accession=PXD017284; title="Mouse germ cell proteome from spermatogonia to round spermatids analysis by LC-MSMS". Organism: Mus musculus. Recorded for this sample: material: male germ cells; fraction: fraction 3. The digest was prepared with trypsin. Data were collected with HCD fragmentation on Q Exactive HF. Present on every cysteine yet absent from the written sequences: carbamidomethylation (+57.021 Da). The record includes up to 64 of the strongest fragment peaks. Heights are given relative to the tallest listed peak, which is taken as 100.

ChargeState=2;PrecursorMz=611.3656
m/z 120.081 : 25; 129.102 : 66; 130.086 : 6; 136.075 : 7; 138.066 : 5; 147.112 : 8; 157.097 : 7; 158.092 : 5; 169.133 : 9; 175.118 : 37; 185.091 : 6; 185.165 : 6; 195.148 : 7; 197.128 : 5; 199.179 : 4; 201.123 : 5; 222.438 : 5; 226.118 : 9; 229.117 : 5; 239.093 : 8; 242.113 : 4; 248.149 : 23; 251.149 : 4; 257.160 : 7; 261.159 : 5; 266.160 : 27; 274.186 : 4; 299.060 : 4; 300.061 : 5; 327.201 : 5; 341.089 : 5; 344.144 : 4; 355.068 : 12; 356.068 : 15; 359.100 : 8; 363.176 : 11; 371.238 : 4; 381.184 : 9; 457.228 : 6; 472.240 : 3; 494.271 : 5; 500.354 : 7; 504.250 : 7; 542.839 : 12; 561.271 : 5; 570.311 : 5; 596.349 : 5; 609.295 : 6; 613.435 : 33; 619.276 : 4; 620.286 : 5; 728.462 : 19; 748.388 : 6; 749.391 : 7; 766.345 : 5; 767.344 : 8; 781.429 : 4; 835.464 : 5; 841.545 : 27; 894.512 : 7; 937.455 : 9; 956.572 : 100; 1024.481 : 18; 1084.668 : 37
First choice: HKDIDILIVR (prob. 99%)
Chemical formula: C55H96N16O15 | Precursor mass error: -6.1 ppm | Intensity explained: 53% | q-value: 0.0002 | Source protein: Isocitrate dehydrogenase [NAD] subunit gamma 1, mitochondrial (Idh3g, P70404) | Observed mass: 1220.717 Da
Ion assignments:
- 158.09: y1-NH3+
- 175.12: y1+
- 201.12: int. DI-CO
- 229.12: int. DI
- 248.15: b2-H2O+
- 257.16: y2-NH3+
- 266.16: b2+
- 274.19: y2+
- 344.14: int. DID
- 363.18: b3-H2O+
- 381.18: b3+
- 457.23: int. DIDI
- 472.24: int. KDID
- 494.27: b4+
- 500.35: y4+
- 542.84: y9++
- 609.30: b5+
- 613.44: y5+
- 728.46: y6+
- 835.46: b7+
- 841.55: y7+
- 956.57: y8+
- 1084.67: y9+